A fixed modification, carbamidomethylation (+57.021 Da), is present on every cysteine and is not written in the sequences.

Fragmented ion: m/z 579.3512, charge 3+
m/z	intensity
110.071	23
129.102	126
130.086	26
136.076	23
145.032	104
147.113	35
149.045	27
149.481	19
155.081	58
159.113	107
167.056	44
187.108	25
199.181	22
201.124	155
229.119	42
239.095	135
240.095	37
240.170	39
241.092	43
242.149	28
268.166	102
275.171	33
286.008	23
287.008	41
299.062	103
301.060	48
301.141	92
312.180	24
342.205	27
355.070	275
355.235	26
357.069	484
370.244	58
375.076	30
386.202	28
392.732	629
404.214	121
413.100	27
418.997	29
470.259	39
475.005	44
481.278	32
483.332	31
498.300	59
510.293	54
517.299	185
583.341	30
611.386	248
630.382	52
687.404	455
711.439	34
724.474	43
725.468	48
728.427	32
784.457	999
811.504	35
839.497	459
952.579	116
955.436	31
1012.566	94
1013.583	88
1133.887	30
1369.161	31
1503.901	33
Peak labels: {"147.113": "y1", "275.171": "y3", "404.214": "y4", "517.299": "y5", "630.382": "y6", "687.404": "y7", "784.457": "y8", "392.732": "y8++", "1012.566": "y10", "370.244": "b4", "498.300": "b5", "611.386": "b6", "724.474": "b7", "839.497": "b8", "952.579": "b9", "129.102": "y1-H2O", "130.086": "y1-NH3", "201.124": "y2-NH3", "386.202": "y4-H2O", "481.278": "b5-NH3", "811.504": "a8", "155.081": "internal-PG", "229.119": "internal-LD", "242.149": "internal-IQ", "268.166": "internal-LPG", "342.205": "internal-LLD", "355.235": "internal-IQL", "470.259": "internal-QLLD", "483.332": "internal-KIQL", "510.293": "internal-PGIIE"}
Top candidate: GAKIQLLDLPGIIEGAK
How sure: high
Precursor mass error: +4.3 ppm
From protein: Developmentally-regulated GTP-binding protein 1 (DRG1, Q9Y295)
Location: 110-126
Protein's organism: Homo sapiens
Measured neutral mass: 1735.032 Da
Residues the ladder does not order: G1-I4, G15-A16

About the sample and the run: The sample was obtained from Homo sapiens. Proteins were subjected to digestion with trypsin. Fragmentation type: HCD.